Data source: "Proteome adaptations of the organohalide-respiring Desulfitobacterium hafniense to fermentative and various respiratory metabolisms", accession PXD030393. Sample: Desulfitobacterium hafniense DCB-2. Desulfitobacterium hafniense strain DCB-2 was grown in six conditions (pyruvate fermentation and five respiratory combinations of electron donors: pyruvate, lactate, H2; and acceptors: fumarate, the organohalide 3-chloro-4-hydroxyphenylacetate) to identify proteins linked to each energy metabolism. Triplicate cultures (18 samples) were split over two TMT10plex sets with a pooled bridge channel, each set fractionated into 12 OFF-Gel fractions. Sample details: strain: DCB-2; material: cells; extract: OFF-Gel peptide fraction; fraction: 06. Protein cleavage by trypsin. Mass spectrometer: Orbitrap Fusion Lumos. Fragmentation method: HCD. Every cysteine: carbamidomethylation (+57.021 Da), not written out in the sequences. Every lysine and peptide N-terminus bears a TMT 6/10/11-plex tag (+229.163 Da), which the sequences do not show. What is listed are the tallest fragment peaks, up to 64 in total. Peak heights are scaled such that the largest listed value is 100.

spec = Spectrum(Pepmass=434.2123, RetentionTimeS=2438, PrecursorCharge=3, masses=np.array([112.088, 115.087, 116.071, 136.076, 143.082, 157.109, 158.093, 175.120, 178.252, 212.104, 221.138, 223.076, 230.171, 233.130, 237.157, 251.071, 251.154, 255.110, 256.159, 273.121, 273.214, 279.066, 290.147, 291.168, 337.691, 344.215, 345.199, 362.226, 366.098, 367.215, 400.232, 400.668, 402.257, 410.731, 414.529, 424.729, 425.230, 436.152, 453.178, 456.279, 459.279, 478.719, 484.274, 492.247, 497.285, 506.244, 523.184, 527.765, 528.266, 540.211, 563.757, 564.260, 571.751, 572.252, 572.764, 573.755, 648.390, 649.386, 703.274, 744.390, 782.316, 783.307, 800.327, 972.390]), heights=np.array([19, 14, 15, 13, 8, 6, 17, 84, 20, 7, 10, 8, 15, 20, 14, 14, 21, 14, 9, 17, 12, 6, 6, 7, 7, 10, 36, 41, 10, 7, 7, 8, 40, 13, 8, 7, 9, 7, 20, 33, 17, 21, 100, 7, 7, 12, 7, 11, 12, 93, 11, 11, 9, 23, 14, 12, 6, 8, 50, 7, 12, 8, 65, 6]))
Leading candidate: DRPYSM[Dioxidation]DR
Certainty: 90%
Modifications: dioxidation on M6 | Molecular formula: C50[13C]4H86N15[15N]O19S | Bond coverage: 7 of 7 | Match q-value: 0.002 | Organism: Desulfitobacterium hafniense | Observed mass: 1299.615 Da | Residues the ladder does not order: none
Fragment annotation: 112.088 [Imm-R-17], 136.076 [Imm-Y], 157.109 [y1-18], 158.093 [y1-17], 175.120 [y1], 223.076 [int. SM[Dioxidation]-28], 230.171 [tag ion], 251.071 [int. SM[Dioxidation]], 251.154 [b2^2+], 273.121 [y2-17], 279.066 [int. M[Dioxidation]D], 290.147 [y2], 291.168 [b3-17^2+], 345.199 [b1], 366.098 [int. SM[Dioxidation]D], 400.668 [y6^2+], 424.729 [b5^2+], 436.152 [y3-17], 453.178 [y3], 478.719 [y7^2+], 484.274 [b2-17], 506.244 [b6^2+], 523.184 [y4-17], 540.211 [y4], 563.757 [b7^2+], 564.260 [b7^2+ iso1], 703.274 [y5], 744.390 [b4-17], 782.316 [y6-18], 783.307 [y6-17], 800.327 [y6]